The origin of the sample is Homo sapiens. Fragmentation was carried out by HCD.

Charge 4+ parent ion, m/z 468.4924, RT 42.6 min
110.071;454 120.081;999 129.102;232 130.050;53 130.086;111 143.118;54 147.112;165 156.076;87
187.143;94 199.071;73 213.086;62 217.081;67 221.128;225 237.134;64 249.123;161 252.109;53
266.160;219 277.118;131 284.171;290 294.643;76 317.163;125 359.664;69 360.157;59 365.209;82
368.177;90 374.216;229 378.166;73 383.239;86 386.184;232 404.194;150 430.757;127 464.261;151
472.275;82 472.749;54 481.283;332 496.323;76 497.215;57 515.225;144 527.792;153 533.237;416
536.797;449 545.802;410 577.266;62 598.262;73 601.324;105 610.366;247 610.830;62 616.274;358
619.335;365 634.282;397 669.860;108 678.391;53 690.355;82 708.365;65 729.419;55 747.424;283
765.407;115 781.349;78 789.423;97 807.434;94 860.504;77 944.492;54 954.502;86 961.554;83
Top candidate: KGMSETFETLHNLVHK - 0.99
Elemental formula: C82H131N23O25S
Monoisotopic mass: 1869.9407 Da
Error: -0.1 ppm
Backbone bonds with an ion: 13 of 15
Protein's organism: Homo sapiens
Labelled peaks:
110.071;454[H immonium] 120.081;999[F immonium] 129.102;232[y1-18] 130.050;53[?] 130.086;111[y1-17] 143.118;54[?] 147.112;165[y1] 156.076;87[?]
187.143;94[?] 199.071;73[internal SE-18] 213.086;62[?] 217.081;67[internal SE] 221.128;225[internal TF-28] 237.134;64[internal VH] 249.123;161[internal TF] 252.109;53[internal HN]
266.160;219[y2-18] 277.118;131[internal FE] 284.171;290[y2] 294.643;76[?] 317.163;125[b3] 359.664;69[?] 360.157;59[internal ETF-18] 365.209;82[?]
368.177;90[?] 374.216;229[y6(2+)] 378.166;73[internal ETF] 383.239;86[y3] 386.184;232[b4-18] 404.194;150[b4] 430.757;127[y7(2+)] 464.261;151[internal HNLV]
472.275;82[y8-18(2+)] 472.749;54[?] 481.283;332[y8(2+)] 496.323;76[y4] 497.215;57[b9-18(2+)] 515.225;144[b5-18] 527.792;153[?] 533.237;416[b5]
536.797;449[y9-18(2+)] 545.802;410[y9(2+)] 577.266;62[?] 598.262;73[?] 601.324;105[?] 610.366;247[y5] 610.830;62[?] 616.274;358[b6-18]
619.335;365[y10(2+)] 634.282;397[b6] 669.860;108[y11(2+)] 678.391;53[?] 690.355;82[?] 708.365;65[?] 729.419;55[?] 747.424;283[y6]
765.407;115[?] 781.349;78[b7] 789.423;97[?] 807.434;94[?] 860.504;77[y7] 944.492;54[?] 954.502;86[?] 961.554;83[y8]